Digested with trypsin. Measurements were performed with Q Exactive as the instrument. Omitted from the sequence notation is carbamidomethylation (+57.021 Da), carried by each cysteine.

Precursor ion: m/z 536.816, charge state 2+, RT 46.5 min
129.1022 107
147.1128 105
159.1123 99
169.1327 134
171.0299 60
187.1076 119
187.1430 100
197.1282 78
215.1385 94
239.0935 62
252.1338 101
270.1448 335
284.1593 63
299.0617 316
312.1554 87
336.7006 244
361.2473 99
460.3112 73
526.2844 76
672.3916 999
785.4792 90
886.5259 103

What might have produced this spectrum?
VSTLPDVTLK (near certain, 99%)

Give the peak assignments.
y6 672.3916, b3-H2O 270.1448, y6++ 336.7006, b2 187.1076, y1-H2O 129.1022, y1 147.1128, y8 886.5259, TL-CO internal 187.1430, a2 159.1123, y3 361.2473, TL internal 215.1385, y7 785.4792, PDV internal 312.1554, TL-H2O internal 197.1282, PDVTL internal 526.2844, y4 460.3112

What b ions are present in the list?
b2.

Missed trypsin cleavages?
There are none.

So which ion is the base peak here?
For m/z 672.3916, the assignment is y6: the last 6 residues (PDVTLK), charge 1+.

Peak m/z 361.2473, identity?
Peak m/z 361.2473 -> y3: the last 3 residues (TLK), charge 1+.